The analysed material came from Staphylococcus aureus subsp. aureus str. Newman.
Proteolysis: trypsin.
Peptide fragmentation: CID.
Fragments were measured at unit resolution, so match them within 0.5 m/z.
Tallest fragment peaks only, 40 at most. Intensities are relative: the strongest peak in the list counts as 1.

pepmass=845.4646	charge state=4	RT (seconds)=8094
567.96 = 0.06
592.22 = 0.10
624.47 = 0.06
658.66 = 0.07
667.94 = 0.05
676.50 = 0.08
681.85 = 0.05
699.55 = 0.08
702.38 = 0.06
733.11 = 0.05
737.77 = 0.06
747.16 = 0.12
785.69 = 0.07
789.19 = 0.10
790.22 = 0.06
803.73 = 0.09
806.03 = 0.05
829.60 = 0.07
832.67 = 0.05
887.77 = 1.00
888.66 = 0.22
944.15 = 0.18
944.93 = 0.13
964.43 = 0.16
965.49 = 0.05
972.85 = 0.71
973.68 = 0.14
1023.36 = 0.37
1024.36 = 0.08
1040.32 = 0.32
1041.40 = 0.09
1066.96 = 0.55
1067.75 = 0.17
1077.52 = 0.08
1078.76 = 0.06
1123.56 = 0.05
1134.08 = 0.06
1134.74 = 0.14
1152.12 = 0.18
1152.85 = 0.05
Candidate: LGFKEMEEIGLSTGLPLVLHGGTGIPTKDIQK (highly likely)
Mods: none | Chemical formula: C152H252N38O46S | Precursor mass error: +0.7 ppm | Share of listed intensity explained: 64% | Backbone bonds with an ion: 10 of 31 | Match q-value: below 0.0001 | Source protein: Fructose-bisphosphate aldolase (fba, P67477) | Location: 190-221 | Species: Staphylococcus aureus | Measured neutral mass: 3377.829 Da | Order not shown by the fragments: L1-E8, P16-V18, L19-I25, P26-K32
Explained peaks:
mz,ion
567.96,b10++
592.22,y17+++
733.11,y14++
747.16,b14++
803.73,b15++
829.60,y7
887.77,y17++
944.15,y18++
964.43,b8
965.49,b8 13C
972.85,y19++
1023.36,y20++
1066.96,y21++
1077.52,b9
1134.74,b10
1152.12,y23++